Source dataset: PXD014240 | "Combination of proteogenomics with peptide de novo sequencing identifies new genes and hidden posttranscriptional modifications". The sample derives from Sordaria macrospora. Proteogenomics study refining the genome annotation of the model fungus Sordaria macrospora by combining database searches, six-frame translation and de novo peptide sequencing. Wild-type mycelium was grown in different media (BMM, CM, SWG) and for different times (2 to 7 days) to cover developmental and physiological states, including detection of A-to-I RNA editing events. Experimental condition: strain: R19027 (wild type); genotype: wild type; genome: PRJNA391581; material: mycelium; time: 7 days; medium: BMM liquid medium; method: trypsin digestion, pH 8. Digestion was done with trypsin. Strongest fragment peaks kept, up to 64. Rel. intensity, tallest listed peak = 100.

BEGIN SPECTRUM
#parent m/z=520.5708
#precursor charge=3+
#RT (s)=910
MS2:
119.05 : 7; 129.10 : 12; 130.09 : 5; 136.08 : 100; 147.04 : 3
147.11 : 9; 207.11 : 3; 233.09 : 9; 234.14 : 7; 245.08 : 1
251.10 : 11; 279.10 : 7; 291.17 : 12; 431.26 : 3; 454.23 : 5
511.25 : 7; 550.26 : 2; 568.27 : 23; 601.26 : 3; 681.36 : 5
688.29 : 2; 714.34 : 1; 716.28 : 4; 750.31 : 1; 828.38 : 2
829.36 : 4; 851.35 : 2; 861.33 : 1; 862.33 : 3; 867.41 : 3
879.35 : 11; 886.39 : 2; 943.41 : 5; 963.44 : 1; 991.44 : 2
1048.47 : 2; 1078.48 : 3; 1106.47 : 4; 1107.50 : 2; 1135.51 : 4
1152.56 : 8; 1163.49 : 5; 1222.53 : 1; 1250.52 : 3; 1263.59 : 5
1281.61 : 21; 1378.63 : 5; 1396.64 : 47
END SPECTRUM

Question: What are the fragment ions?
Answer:
* 147.11 = y1
* 234.14 = y2
* 291.17 = y3
* 454.23 = y4
* 511.25 = y5
* 568.27 = y6
* 681.36 = y7
* 867.41 = y9
* 1152.56 = y11
* 1281.61 = y12
* 1396.64 = y13
* 279.10 = b2
* 750.31 = b6
* 879.35 = b7
* 1106.47 = b10
* 129.10 = y1-H2O
* 130.09 = y1-NH3
* 550.26 = y6-H2O
* 1263.59 = y12-H2O
* 1378.63 = y13-H2O
* 861.33 = b7-H2O
* 862.33 = b7-NH3
* 251.10 = a2
* 851.35 = a7
* 1078.48 = a10
* 245.08 = internal DE
* 136.08 = immonium Y

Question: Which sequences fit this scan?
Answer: YDEERGEIGGYGSK
How sure: confident, 99%

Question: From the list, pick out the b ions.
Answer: b2, b6, b7 and b10.